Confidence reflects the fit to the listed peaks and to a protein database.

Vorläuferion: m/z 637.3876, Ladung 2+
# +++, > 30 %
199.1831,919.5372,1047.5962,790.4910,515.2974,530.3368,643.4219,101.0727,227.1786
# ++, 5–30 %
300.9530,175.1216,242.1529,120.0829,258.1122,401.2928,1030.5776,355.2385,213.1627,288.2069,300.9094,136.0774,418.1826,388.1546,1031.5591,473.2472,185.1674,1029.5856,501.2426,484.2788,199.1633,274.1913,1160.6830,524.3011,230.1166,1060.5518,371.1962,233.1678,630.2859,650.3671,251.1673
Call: LLQEFIELLR (firm, 99%)
Mods: none
Formula: C60H100N14O16
Monoisotopic mass: 1272.7442 Da
Precursor mass error: +12.9 ppm
Share of listed intensity explained: 83%
Fragment annotation: 101.07: imm(Q), 120.08: imm(F), 175.12: y1, 199.18: a2, 227.18: b2, 230.12: QE-28 internal, 242.15: LQ internal, 258.11: QE internal, 288.21: y2, 355.24: b3, 371.20: LQE internal, 401.29: y3, 484.28: b4, 515.30: y8-18(2+), 524.30: y8(2+), 530.34: y4, 643.42: y5, 790.49: y6, 919.54: y7, 1029.59: y8-18, 1030.58: y8-17, 1047.60: y8, 1160.68: y9

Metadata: The sample: material: bacterial cells; medium: meat simulation medium; time: exponential growth phase. Digestion of the proteins employed trypsin. The instrument in this experiment was Q Exactive HF-X; ions were fragmented by HCD.